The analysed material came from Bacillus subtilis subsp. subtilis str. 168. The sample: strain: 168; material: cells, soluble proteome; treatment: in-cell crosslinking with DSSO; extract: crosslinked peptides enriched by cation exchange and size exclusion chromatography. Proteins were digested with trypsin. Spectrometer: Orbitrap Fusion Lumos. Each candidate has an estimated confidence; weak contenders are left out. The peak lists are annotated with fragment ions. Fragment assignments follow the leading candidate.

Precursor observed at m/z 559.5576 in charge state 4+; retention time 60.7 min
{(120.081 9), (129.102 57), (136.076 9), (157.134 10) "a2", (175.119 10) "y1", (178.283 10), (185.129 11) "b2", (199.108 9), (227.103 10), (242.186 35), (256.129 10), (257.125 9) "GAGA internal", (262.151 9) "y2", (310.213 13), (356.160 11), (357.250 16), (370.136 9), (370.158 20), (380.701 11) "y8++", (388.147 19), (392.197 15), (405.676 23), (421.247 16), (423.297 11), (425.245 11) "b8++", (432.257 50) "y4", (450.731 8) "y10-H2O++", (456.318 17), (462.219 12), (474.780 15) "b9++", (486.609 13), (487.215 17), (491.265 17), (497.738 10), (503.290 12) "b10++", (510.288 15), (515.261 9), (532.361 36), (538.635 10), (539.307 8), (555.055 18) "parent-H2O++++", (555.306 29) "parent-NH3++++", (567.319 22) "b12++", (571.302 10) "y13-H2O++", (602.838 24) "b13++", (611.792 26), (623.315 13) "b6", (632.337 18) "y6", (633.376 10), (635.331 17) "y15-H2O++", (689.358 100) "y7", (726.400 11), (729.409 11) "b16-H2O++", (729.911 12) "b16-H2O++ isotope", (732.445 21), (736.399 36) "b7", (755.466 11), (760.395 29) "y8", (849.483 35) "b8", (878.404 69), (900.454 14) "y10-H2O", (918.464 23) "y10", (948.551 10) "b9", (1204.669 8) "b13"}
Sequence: LADSHVLIVGAGALGTAGAEGLSR [0.99]
Mods: none
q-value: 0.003
Source protein: Molybdopterin-synthase adenylyltransferase (moeB, O31702)
Species: Bacillus subtilis